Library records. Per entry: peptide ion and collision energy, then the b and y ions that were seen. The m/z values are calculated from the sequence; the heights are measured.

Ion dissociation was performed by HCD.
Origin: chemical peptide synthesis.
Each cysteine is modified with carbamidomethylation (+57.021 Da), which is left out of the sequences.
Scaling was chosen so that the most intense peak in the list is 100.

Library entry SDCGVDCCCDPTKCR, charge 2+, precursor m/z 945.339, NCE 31
175.119 6 y1
335.150 18 y2
363.097 6 b3
420.118 15 b4
463.245 7 y3
519.187 7 b5
628.736 22 y9++
634.214 4 b6
661.345 100 y5
686.249 17 y10++
764.294 7 y12++
776.372 8 y6
844.309 38 y13++
1096.433 20 y8
1229.333 6 b10
1256.464 19 y9
1371.491 25 y10

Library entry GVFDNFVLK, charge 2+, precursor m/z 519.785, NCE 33
147.113 27 y1
157.097 43 b2
260.197 41 y2
304.166 2 b3
359.265 24 y3
419.193 1 b4
441.740 12 y7++
506.334 14 y4
533.235 1 b5
620.377 47 y5
680.304 1 b6
735.404 75 y6
882.472 100 y7
892.456 1 b8

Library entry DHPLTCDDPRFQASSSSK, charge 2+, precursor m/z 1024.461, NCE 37
147.113 4 y1
234.145 5 y2
253.093 63 b2
321.177 4 y3
350.146 10 b3
408.209 4 y4
463.230 3 b4
495.241 4 y5
547.783 4 y10++
566.278 3 y6
724.308 2 b6
793.349 1 y14++
839.335 2 b7
841.405 3 y8
898.418 4 y16++
954.362 3 b8
1094.559 100 y10
1484.643 2 y13
1585.691 3 y14
1698.775 1 y15
1795.828 4 y16

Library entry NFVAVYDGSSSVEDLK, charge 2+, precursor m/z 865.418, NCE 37
147.113 10 y1
260.197 22 y2
262.119 87 b2
361.187 100 b3
375.224 14 y3
432.224 26 b4
504.266 21 y4
531.293 3 b5
603.335 9 y5
690.367 10 y6
864.431 4 y8
921.452 19 y9
1036.479 11 y10
1199.543 16 y11
1298.611 6 y12
1369.648 8 y13
1468.717 1 y14

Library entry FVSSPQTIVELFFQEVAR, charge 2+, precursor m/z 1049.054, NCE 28
175.119 7 y1
246.156 9 y2
247.144 34 b2
345.224 9 y3
474.267 9 y4
602.326 11 y5
749.394 36 y6
838.954 100 y14++
860.451 12 b8
896.462 51 y7
975.520 9 y17++
1009.547 40 y8
1138.589 56 y9
1237.658 96 y10
1350.742 27 y11
1451.789 12 y12
1676.901 15 y14

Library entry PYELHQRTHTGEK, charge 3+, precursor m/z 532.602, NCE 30
147.113 7 y1
261.123 13 b2
333.177 5 y3
390.166 7 b3
434.225 4 y4
478.749 5 y8++
503.250 2 b4
547.279 18 y9++
581.791 2 b9++
603.821 21 y10++
632.315 1 b10++
660.826 4 b11++
668.342 69 y11++
672.331 2 y6
725.347 14 b12++
749.873 100 y12++
828.432 2 y7
956.491 2 y8